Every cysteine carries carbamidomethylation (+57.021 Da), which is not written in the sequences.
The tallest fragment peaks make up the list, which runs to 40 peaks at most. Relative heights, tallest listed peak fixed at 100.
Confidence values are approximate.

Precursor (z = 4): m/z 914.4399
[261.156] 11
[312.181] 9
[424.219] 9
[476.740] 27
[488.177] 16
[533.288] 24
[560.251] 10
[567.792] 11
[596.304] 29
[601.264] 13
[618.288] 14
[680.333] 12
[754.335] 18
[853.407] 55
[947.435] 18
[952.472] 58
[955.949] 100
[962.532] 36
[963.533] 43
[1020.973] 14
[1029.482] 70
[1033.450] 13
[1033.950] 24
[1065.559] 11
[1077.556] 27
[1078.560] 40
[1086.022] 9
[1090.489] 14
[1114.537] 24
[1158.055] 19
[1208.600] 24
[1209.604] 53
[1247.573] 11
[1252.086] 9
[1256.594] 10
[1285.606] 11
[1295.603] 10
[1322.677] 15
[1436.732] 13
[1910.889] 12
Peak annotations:
y_2: 261.156
y_3: 424.219
y_10: 1285.606
y_16: 1910.889
y_16²⁺: 955.949
y_17²⁺: 1029.482
y_18²⁺: 1086.022
y_19²⁺: 1114.537
y_20²⁺: 1158.055
y_22²⁺: 1252.086
y_23²⁺: 1295.603
b_7: 754.335
b_8: 853.407
b_9: 952.472
b_10: 1065.559
b_12: 1209.604
y_16-NH3²⁺: 947.435
y_17-NH3²⁺: 1020.973
Proposed sequence: NPVQEDAVVISGMSGIFPNSNNVDEFKDNLYNK
Chance of being right: 90%
Other candidates: none in contention
Molecular formula: C159H244N42O55S; Theoretical neutral mass: 3653.7308 Da; Explained intensity: 54%; Backbone bonds with an ion: 14 of 32; Source protein: Uncharacterized protein (PSYICH_LOCUS4384, A0A9P0CR35); Protein's organism: Psylliodes chrysocephalus

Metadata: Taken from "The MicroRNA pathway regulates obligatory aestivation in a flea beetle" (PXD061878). Organism of origin: Psylliodes chrysocephalus. Sample conditions: material: whole body, adult females (pool of 4). Digest: trypsin. MS/MS on Q Exactive, fragmentation by HCD.